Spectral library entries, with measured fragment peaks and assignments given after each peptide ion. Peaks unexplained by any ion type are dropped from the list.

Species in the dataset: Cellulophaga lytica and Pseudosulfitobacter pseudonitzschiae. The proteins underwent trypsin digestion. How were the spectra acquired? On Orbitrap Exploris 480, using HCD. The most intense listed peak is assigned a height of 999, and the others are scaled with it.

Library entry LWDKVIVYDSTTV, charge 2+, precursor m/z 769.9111
#1 136.076 444 [immonium Y]
#2 185.093 218 [int(TT-H2O)]
#3 203.102 253 [int(TT)]
#4 219.134 917 [y2+]
#5 272.177 260 [a2+]
#6 300.171 314 [b2+]
#7 415.199 165 [b3+]
#8 543.294 205 [b4+]
#9 566.807 273 [b9++]
#10 624.358 185 [b5-H2O+]
#11 642.361 561 [b5+]
#12 702.365 334 [b12-H2O++]
#13 755.447 709 [b6+]
#14 854.514 999 [b7+]
#15 1017.578 379 [b8+]
#16 1132.608 321 [b9+]
How sure: confident